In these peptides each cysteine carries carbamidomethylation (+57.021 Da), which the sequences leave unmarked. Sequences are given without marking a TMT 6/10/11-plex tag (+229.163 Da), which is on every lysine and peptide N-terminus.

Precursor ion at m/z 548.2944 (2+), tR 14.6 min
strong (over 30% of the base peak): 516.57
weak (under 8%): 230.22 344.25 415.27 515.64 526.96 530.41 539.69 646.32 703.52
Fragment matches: none
Possible peptides:
1. YGPVM(+15.99)QR [probable, 90%]
Bond coverage: 0 of 6 | Source protein: Nck-associated protein 1 (NCKAP1, Q9Y2A7) | Location: 422-428 | Species: Homo sapiens | Observed mass: 1094.574 Da

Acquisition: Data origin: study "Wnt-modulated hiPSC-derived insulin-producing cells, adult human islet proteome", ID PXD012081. The sample was sourced from Homo sapiens. Sample conditions: run type: fraction series; material: hiPSC-derived pancreatic endocrine cells and adult pancreatic islets (mixed in TMT pool); extract: basic pH reversed-phase peptide fraction. Peptides were produced with trypsin as the protease. Mass spectrometer: Orbitrap Fusion. Fragmentation method: CID. MS2 resolution: low (0.5 m/z tolerance).